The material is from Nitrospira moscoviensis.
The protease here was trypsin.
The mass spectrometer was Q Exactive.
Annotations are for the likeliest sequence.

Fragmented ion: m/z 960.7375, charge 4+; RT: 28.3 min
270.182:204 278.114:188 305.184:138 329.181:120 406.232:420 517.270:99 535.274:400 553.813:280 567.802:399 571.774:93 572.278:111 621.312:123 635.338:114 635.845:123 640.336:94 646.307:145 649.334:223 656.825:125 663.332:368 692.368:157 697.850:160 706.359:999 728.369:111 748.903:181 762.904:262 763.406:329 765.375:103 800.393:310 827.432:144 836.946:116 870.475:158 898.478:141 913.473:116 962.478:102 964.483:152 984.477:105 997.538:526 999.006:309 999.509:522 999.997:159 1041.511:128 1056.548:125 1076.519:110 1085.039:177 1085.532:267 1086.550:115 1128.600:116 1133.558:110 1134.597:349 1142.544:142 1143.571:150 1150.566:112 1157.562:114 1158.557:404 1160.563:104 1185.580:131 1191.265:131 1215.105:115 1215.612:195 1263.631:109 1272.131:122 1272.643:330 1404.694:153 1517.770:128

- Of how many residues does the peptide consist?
  35 residues.

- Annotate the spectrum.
  m/z 706.359: b_13(2+)
m/z 997.538: b_10
m/z 999.509: b_19-18(2+)
m/z 406.232: y_4
m/z 1158.557: y_21(2+)
m/z 535.274: y_5
m/z 567.802: b_11(2+)
m/z 663.332: y_6
m/z 1134.597: b_11
m/z 1272.643: y_23(2+) 13C
m/z 763.406: b_14(2+) 13C
m/z 800.393: y_7
m/z 999.006: y_18(2+)
m/z 1085.532: y_20(2+) 13C
m/z 762.904: b_14(2+)
m/z 649.334: b_12(2+)
m/z 270.182: b_3
m/z 1215.612: y_22(2+) 13C
m/z 278.114: int YN
m/z 1085.039: y_20(2+)
m/z 697.850: b_13-17(2+)
m/z 999.997: b_19-17(2+)
m/z 1404.694: y_13
m/z 646.307: y_6-17
m/z 827.432: b_15-18(2+)
m/z 305.184: y_3
m/z 1272.131: y_23(2+)
m/z 329.181: int AVTG
m/z 913.473: y_8
m/z 1215.105: y_22(2+)
m/z 1133.558: y_10
m/z 1076.519: y_9
m/z 1263.631: y_23-17(2+)
m/z 517.270: y_5-18
m/z 640.336: b_12-18(2+)

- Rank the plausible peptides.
  VAVTGGIRQDHYNIFGDATTYRVTAGYLHQETGTK (confident, 99%)

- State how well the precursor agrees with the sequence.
  The error is +4.7 ppm relative to the theoretical m/z of 960.7330.

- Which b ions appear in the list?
  b3, b10, b11, b12, b13 and b14.

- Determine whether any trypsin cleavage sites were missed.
  2, after R8 and R22.

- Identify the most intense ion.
  At m/z 706.359 the ion is b_13(2+), which denotes the first 13 residues (VAVTGGIRQDHYN), charge 2+.